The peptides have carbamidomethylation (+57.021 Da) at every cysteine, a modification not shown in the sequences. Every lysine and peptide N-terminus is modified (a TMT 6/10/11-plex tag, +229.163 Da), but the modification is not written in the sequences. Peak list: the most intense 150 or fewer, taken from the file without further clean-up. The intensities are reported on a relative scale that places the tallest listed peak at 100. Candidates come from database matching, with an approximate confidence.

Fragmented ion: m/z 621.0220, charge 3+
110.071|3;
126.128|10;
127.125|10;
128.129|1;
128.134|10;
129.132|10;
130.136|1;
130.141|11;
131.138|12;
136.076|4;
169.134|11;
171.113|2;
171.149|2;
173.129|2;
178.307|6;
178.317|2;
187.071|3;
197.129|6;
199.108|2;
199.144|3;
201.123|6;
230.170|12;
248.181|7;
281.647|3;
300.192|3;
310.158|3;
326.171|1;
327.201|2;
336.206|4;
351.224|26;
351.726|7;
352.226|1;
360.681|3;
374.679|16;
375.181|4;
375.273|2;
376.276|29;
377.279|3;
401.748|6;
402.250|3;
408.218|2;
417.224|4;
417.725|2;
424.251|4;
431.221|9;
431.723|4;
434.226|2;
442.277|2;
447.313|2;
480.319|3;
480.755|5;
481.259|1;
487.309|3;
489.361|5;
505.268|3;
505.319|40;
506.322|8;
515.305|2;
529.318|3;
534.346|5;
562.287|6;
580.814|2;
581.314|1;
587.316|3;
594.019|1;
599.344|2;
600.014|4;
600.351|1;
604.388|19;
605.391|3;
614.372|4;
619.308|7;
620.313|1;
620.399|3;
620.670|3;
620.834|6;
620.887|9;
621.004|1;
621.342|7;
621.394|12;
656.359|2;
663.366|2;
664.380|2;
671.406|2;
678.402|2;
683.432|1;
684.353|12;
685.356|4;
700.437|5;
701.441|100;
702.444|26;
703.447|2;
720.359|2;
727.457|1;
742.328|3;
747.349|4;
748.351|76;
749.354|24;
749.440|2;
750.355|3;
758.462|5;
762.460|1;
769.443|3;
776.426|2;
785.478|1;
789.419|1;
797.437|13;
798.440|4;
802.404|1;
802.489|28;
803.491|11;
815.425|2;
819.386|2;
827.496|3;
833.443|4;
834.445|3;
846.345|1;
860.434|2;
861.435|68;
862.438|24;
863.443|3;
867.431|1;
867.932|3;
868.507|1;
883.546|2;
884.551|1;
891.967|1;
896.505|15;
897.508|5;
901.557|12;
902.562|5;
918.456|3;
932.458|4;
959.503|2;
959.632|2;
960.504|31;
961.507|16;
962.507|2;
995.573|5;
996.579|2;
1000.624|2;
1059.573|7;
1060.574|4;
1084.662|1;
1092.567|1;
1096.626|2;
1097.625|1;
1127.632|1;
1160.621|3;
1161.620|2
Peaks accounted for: y1 at 376.276, y2 at 505.319, y3 at 604.388, y4 at 701.441, y4(2+) at 351.224, y5 at 802.489, y5(2+) at 401.748, y6 at 901.557, y7 at 1000.624, b2 at 434.226, b3 at 505.268, b4 at 562.287, b5 at 619.308, b6 at 748.351, b7 at 861.435, b8 at 960.504, b9 at 1059.573, b10 at 1160.621, y2-18 at 487.309, y4-18 at 683.432, y6-18 at 883.546, y6-18(2+) at 442.277, b6-64 at 684.353, b7-64 at 797.437, b8-64 at 896.505, b9-64 at 995.573, b10-64 at 1096.626, a6 at 720.359, a7 at 833.443, PV-28 internal at 169.134, TP-28 internal at 171.113, VV-28 internal at 171.149, VT-28 internal at 173.129, GE internal at 187.071, PV internal at 197.129, TP internal at 199.108, VV internal at 199.144, VT internal at 201.123, VVT internal at 300.192, PVE internal at 326.171, tag ion at 230.170, tag reporter at 126.128, tag reporter at 127.125, tag reporter at 128.129, tag reporter at 128.134, tag reporter at 129.132, tag reporter at 130.136, tag reporter at 130.141, tag reporter at 131.138, y4(2+)+i at 351.726, y4(2+)+2i at 352.226, y1+i at 377.279, y5(2+)+i at 402.250, y2+i at 506.322, y3+i at 605.391, b5+i at 620.313, b6-64+i at 685.356, y4+i at 702.444, y4+2i at 703.447, b6+i at 749.354, b6+2i at 750.355, b7-64+i at 798.440, y5+i at 803.491, a7+i at 834.445, b7+i at 862.438, b7+2i at 863.443, y6-18+i at 884.551, b8-64+i at 897.508, y6+i at 902.562, b8+i at 961.507, b8+2i at 962.507, b9-64+i at 996.579, b9+i at 1060.574, b10-64+i at 1097.625, b10+i at 1161.620
Leading candidate: GM(ox)AGGEIVVTPVEK
P(correct): 99%
Monoisotopic mass: 1860.0432 Da | Intensity explained: 77% | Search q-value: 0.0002 | Measured neutral mass: 1860.044 Da | Order taken from the database: G1-M2
Likely also present: DM(ox)PFTVVGVHSAK, charge 3, m/z 621.35; its peaks: y2 at 447.313, y3 at 534.346, y4 at 671.406, y6 at 827.496, b8 at 1092.567

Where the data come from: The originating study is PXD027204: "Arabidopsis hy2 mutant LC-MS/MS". Sample organism: Arabidopsis thaliana. Conditions of this sample: strain: Col-4; material: seedlings; genotype: wild type; medium: half-strength Murashige and Skoog, 1% sucrose, agar; fraction: 5. Digestion: trypsin. Recorded with HCD fragmentation (instrument: Orbitrap Fusion Lumos).